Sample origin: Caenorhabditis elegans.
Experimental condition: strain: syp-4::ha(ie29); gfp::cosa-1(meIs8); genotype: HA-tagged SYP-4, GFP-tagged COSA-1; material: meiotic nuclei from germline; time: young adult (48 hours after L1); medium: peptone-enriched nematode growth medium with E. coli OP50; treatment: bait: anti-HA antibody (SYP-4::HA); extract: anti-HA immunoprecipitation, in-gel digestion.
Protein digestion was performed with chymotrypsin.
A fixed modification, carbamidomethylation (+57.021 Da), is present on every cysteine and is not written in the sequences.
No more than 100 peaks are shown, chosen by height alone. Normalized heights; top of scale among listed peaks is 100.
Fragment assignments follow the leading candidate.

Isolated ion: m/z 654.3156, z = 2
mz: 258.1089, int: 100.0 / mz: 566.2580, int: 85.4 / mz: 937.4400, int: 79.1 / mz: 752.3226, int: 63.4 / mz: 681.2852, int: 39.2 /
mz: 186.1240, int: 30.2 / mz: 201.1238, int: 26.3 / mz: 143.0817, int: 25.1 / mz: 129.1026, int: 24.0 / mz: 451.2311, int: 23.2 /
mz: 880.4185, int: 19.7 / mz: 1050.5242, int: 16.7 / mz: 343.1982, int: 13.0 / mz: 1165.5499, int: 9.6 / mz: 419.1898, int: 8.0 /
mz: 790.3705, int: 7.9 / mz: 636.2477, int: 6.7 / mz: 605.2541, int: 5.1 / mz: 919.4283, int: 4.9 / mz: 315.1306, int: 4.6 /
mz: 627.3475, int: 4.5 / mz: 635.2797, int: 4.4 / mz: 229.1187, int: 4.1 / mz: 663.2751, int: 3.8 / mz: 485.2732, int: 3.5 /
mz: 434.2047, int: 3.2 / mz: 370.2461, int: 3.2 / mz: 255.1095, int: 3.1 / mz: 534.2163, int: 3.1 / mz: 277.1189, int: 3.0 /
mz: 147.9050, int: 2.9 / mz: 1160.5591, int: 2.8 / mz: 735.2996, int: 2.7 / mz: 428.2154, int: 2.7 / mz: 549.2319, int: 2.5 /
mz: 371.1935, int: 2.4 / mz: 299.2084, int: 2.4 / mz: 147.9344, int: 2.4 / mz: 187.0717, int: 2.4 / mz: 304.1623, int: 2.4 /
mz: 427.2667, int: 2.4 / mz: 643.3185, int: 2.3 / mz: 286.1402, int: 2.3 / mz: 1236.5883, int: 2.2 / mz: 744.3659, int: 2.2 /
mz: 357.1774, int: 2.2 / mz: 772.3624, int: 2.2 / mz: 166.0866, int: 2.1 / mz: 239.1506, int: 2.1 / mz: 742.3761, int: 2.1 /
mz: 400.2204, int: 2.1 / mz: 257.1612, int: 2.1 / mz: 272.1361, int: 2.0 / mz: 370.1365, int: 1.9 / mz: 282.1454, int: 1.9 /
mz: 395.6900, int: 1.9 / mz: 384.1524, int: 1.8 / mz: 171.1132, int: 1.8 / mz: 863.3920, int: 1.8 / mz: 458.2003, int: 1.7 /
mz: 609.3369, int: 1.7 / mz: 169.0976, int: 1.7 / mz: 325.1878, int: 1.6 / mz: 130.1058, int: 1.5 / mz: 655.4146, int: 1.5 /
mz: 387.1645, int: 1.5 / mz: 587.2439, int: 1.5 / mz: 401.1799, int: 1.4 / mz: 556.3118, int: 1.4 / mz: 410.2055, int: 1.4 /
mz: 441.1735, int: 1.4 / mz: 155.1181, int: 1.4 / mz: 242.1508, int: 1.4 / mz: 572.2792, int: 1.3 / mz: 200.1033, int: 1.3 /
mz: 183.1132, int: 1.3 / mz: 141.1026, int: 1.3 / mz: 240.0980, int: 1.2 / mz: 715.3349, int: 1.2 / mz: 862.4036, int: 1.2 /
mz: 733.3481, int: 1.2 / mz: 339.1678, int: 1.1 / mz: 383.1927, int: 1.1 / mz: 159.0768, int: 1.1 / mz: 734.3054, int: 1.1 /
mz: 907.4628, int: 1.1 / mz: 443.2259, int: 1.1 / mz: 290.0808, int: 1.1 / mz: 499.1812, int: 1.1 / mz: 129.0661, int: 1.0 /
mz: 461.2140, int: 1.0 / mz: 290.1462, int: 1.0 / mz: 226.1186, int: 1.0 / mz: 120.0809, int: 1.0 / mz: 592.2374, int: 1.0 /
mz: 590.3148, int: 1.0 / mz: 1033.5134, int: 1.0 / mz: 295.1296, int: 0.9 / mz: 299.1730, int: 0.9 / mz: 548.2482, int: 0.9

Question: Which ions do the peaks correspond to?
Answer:
y1	166.0866
y2	295.1296
y3	451.2311
y4	566.2580
y5	681.2852
y6	752.3226
y7	880.4185
y8	937.4400
y9	1050.5242
y10	1165.5499
y11	1236.5883
b2	143.0817
b3	258.1089
b4	371.1935
b5	428.2154
b6	556.3118
b7	627.3475
b8	742.3761
y2-H2O	277.1189
y3-NH3	434.2047
y4-H2O	548.2482
y4-NH3	549.2319
y5-H2O	663.2751
y6-H2O	734.3054
y6-NH3	735.2996
y7-H2O	862.4036
y7-NH3	863.3920
y8-H2O	919.4283
b3-H2O	240.0980
b5-H2O	410.2055
b7-H2O	609.3369
a4	343.1982
a5	400.2204
internal-AD-CO	159.0768
internal-IG	171.1132
internal-GK	186.1240
internal-AD	187.0717
internal-DI-CO	201.1238
internal-DI	229.1187
internal-GKA	257.1612
internal-DR	272.1361
internal-DIG	286.1402
internal-IGK	299.2084
internal-ADIG	357.1774
internal-IGKA	370.2461
internal-N[+0.9840]DR	387.1645
internal-DRE	401.1799
internal-AN[+0.9840]DR	458.2003
imm F	120.0809

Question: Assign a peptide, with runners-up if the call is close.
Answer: AADIGKAN[+0.9840]DREF
How sure: 0.99
Next best: none found

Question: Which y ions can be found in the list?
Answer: y1, y2, y3, y4, y5, y6, y7, y8, y9, y10 and y11.

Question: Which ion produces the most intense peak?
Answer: m/z 258.1089 is identified as b3, representing the first 3 residues (AAD), charge 1+.